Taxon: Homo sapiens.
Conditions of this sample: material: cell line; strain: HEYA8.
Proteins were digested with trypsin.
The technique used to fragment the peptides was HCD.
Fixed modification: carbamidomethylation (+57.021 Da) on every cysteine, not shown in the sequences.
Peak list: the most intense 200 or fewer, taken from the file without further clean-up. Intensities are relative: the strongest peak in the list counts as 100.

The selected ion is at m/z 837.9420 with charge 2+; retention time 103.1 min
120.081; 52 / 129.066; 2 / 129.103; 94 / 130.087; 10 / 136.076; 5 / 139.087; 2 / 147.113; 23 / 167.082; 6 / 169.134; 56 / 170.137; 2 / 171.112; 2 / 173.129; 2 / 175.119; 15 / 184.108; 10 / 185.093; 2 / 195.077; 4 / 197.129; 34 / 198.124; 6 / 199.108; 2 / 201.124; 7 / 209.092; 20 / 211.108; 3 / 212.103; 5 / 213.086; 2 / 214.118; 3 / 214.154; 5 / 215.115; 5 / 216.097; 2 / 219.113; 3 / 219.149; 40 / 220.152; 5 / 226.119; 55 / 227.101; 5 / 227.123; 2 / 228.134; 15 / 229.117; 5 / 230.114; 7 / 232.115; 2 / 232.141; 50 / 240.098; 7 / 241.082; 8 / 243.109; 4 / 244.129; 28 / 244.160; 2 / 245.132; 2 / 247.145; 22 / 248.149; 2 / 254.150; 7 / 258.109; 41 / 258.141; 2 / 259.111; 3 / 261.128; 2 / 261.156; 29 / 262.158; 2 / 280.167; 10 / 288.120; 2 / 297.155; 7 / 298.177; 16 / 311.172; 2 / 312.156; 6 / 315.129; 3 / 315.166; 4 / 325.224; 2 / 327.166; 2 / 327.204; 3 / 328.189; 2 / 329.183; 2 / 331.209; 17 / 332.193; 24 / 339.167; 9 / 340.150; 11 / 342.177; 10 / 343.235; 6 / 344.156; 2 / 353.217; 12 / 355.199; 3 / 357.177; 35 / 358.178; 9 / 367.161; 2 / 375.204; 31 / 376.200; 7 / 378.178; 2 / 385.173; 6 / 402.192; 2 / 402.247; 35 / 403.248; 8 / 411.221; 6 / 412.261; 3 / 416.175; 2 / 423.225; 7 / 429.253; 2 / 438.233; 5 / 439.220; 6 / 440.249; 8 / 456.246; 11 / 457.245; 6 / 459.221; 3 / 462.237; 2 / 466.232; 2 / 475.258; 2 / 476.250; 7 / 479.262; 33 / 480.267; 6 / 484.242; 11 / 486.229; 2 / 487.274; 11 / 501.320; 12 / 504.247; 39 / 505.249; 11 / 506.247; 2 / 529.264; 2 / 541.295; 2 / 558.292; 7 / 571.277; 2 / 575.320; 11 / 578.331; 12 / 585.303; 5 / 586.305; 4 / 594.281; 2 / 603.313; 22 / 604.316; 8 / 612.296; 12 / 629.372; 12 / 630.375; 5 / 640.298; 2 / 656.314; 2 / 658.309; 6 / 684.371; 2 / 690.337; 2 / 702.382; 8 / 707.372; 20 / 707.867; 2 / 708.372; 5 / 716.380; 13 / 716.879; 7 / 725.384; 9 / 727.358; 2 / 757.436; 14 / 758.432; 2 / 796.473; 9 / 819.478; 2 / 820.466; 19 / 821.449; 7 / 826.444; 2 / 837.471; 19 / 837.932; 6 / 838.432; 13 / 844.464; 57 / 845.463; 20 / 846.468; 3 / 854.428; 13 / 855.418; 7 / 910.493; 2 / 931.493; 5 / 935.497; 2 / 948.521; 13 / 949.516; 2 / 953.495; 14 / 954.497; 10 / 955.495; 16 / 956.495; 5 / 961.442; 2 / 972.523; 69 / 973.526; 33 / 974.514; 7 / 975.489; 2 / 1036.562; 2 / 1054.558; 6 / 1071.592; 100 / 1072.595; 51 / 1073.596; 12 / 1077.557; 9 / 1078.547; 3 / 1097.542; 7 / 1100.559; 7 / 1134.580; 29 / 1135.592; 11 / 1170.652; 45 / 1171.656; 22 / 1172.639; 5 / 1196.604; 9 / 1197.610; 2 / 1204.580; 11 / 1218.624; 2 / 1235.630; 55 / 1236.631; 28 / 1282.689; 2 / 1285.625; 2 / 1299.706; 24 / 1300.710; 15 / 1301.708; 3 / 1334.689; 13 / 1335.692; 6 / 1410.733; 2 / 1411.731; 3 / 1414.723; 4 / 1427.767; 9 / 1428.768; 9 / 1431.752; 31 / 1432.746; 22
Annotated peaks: y1 +R (175.119) | y2 +G (232.141) | y3 +V (331.209) | y4 +A (402.247) | y5 +V (501.320) | y6 +Q (629.372) | y7 +Q (757.436) | y8 +S (844.464) | y9 +Q (972.523) | y10 +V (1071.592) | y11 +V (1170.652) | y12 +E (1299.706) | y13 +Q (1427.767) | b2 +FV (247.145) | b3 +Q (375.204) | b4 +E (504.247) | b5 +V (603.313) | b6 +V (702.382) | y2-NH3 (215.115) | y9-NH3 (955.495) | y10-NH3 (1054.558) | y12-NH3 (1282.689) | y13-NH3 (1410.733) | b5-H2O (585.303) | b6-H2O (684.371) | a2 (219.149) | a4 (476.250) | a5 (575.320) | internal AVG (228.134) | internal VQS-H2O (297.155) | internal VQS (315.166) | internal VVQ (327.204) | internal EVV (328.189) | internal VQE-H2O (339.167) | internal QSQ (344.156) | internal VQE (357.177) | internal VQEV (456.246) | imm. F (120.081) | a2 isotope (220.152) | b2 isotope (248.149) | internal VQE isotope (358.178) | y4 isotope (403.248) | b4 isotope (505.249) | b5-H2O isotope (586.305) | b5 isotope (604.316) | y6 isotope (630.375) | y8 isotope (845.463) | y8 2nd isotope (846.468) | y9-NH3 isotope (956.495) | y9 isotope (973.526) | y10 isotope (1072.595) | y10 2nd isotope (1073.596) | y11 isotope (1171.656) | y12 isotope (1300.710) | y12 2nd isotope (1301.708) | y13-NH3 isotope (1411.731) | y13 isotope (1428.768)
Match: FVQEVVQSQQVAVGR with an M+1 precursor (0.90)
Elemental formula: C73H120N22O23
Matched intensity: 45%
Protein: Rho guanine nucleotide exchange factor 1 (ARHGEF1, Q92888)
Taxon: Homo sapiens
Order not shown by the fragments: F1-V2